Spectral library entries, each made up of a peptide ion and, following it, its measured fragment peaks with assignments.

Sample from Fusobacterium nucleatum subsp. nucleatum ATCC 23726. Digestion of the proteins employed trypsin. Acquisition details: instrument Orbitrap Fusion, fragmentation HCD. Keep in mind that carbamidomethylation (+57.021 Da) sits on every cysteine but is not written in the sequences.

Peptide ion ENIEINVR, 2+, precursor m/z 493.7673
102.055	14	a1
110.071	6	?
129.102	11	?
130.086	5	?
136.076	100	?
147.113	11	?
157.061	5	?
158.093	9	y1-NH3
175.119	51	y1
181.061	11	?
183.113	7	?
186.124	10	?
197.129	5	?
199.072	13	?
199.181	50	?
200.140	8	?
207.113	86	?
209.056	10	?
214.119	10	?
215.139	12	?
216.098	15	a2
226.083	36	b2-H2O
227.067	6	b2-NH3
227.176	10	?
228.135	9	?
230.078	11	?
235.108	37	?
235.145	16	?
243.135	12	?
244.093	24	b2
257.162	10	y2-NH3
263.140	5	?
271.177	10	?
274.188	9	y2
292.130	10	?
294.146	47	?
311.172	19	?
312.156	7	?
317.219	11	?
339.167	16	b3-H2O
342.214	6	?
354.178	5	?
357.178	7	b3
359.241	10	?
363.167	8	?
371.205	15	y3-NH3
388.231	37	y3
388.257	6	?
391.198	5	?
445.278	18	?
487.300	19	?
501.316	86	y4
544.347	10	?
612.348	22	y5-H2O
613.338	6	?
630.358	92	y5
643.451	6	?
650.363	36	?
651.366	57	?
658.390	7	?
743.443	33	y6
749.432	23	?
750.435	50	?
759.437	31	?
Probability correct: 0.99

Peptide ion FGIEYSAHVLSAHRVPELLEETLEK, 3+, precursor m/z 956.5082
171.113	26	internal-GI
173.450	23	?
201.124	26	internal-LS
205.098	100	b2
215.139	34	internal-TL
229.119	39	?
240.135	30	?
243.134	53	internal-IE
246.182	23	?
258.145	87	y2-H2O
259.146	26	?
276.156	57	y2
286.140	26	?
296.136	22	internal-SAH
300.156	29	internal-GIE
304.166	44	?
318.182	55	b3
389.241	36	y3
405.214	29	?
419.230	27	a4
433.209	71	?
447.225	39	b4
490.288	52	y4
504.273	22	?
619.331	33	y5
706.378	37	?
831.434	25	?
875.973	27	y15²⁺
877.431	25	?
905.419	45	b8
919.475	39	?
932.515	40	y16²⁺
933.015	57	y16²⁺ 13C
947.487	23	b17²⁺
966.504	25	?
982.047	41	y17²⁺
1004.027	22	b18²⁺
1004.498	26	?
1034.503	78	?
1045.566	45	?
1050.577	56	y18²⁺
1061.071	25	?
1086.096	40	y19²⁺
1125.090	25	b20²⁺
1129.609	61	y20²⁺
1133.570	58	?
1190.115	28	?
1200.636	42	y10
1202.629	24	y21-NH3²⁺
1209.629	48	?
1211.143	51	y21²⁺
1231.131	26	b22-H2O²⁺
1231.633	43	b22-NH3²⁺
1258.669	25	?
1266.653	22	y22-H2O²⁺
1275.660	45	?
1280.639	66	?
1322.686	50	?
1345.703	25	?
1346.714	31	?
1381.686	91	?
1400.698	28	?
1421.747	24	?
1480.754	31	?
Probability correct: 0.99

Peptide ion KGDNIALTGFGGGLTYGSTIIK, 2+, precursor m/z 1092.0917
173.453	57	?
175.119	21	?
201.124	34	?
215.139	27	internal-LT
221.093	17	internal-YG
227.176	18	internal-II
229.118	17	?
234.145	24	?
242.186	20	y2-H2O
260.197	75	y2
286.140	29	?
287.099	23	internal-GDN
301.151	42	b3
336.120	17	?
357.177	53	?
370.172	34	?
372.189	25	?
373.281	26	y3
381.214	44	?
398.168	56	b4-NH3
400.183	21	internal-GDNI
415.194	27	b4
423.261	20	?
454.194	23	?
470.263	22	?
474.330	25	y4
483.257	21	?
500.284	100	a5
511.252	53	b5-NH3
528.279	66	b5
541.299	18	?
554.294	25	?
561.362	19	y5
571.321	36	a6
582.291	30	b6-NH3
599.316	64	b6
601.300	43	?
618.383	64	y6
623.339	17	?
670.342	21	?
673.331	17	?
684.406	33	a7
692.866	18	b15-H2O²⁺
701.872	24	b15²⁺
712.400	75	b7
716.326	21	?
781.446	39	y7
795.437	19	b8-H2O
813.446	42	b8
870.470	18	b9
882.494	30	y8
1017.536	34	b10
1074.555	18	b11
1109.619	18	y11
1166.641	46	y12
1188.596	41	b13
1301.687	31	b14
1313.707	19	y13
1370.732	61	y14
1384.720	25	b15-H2O
1402.725	26	b15
1471.777	60	y15
1584.862	33	y16
1655.901	29	y17
Probability correct: 0.99

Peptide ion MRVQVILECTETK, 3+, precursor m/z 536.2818
136.076	14	?
143.082	9	?
147.113	25	y1
175.119	11	?
183.113	10	?
185.165	67	?
187.144	17	?
191.085	10	?
197.129	15	?
199.181	27	?
201.124	19	?
203.067	9	?
212.103	14	?
213.160	39	?
215.139	20	?
223.072	9	?
227.176	10	?
229.119	21	?
235.108	17	?
240.098	44	?
243.134	10	?
245.077	10	?
248.161	22	y2
258.109	17	?
258.144	13	b4²⁺
310.177	16	?
316.151	10	?
325.188	11	?
338.183	27	?
353.183	13	?
359.194	13	y3-H2O
373.119	10	?
432.258	16	?
444.294	18	?
460.730	9	?
478.252	15	y4
487.252	21	?
504.246	26	?
515.277	68	b4
561.300	21	?
561.760	25	?
586.351	80	a5
612.348	24	?
614.346	100	b5
618.302	18	?
638.283	30	y5
661.317	9	?
673.366	25	?
674.382	47	?
699.435	22	a6
727.431	36	b6
744.401	65	?
749.315	9	y6-H2O
767.326	34	y6
772.395	13	?
789.412	67	?
798.328	13	?
826.444	15	?
857.487	82	?
880.409	43	y7
920.453	19	?
935.389	10	?
1007.484	32	?
1122.510	42	?
Probability correct: 0.99

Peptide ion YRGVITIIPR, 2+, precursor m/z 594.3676
110.071	30	?
112.087	8	imm R-NH3
115.086	9	?
120.081	28	?
129.102	35	?
130.086	13	?
136.076	100	imm Y
140.082	8	?
147.113	30	?
173.451	22	?
175.119	35	y1
200.139	11	?
201.124	9	?
205.097	10	?
215.139	9	internal-IT
218.150	19	?
222.095	38	?
223.156	8	?
230.077	14	?
235.108	16	?
244.166	12	?
249.160	27	?
255.146	55	y2-NH3
260.197	16	?
261.124	10	?
267.117	95	?
272.173	40	y2
294.182	13	?
295.111	12	?
303.146	51	b2-NH3
320.172	19	b2
329.183	17	?
334.140	14	?
341.219	21	?
347.193	12	?
352.134	10	?
360.167	16	b3-NH3
431.240	14	?
459.235	12	b4-NH3
460.277	9	?
498.339	8	y4
504.323	11	y9-NH3²⁺
512.835	10	y9²⁺
572.356	15	?
574.320	14	?
576.849	28	?
585.363	8	parent-H2O²⁺
599.389	32	y5
651.296	9	?
672.383	14	b6-H2O
689.348	20	?
690.395	18	b6
712.472	32	y6
759.453	8	?
775.483	23	a7
803.479	47	b7
811.541	9	y7
868.562	80	y8
888.568	39	a8
893.438	32	?
916.563	40	b8
1007.634	12	y9-NH3
1031.627	11	?
1056.500	8	?
Probability correct: 0.99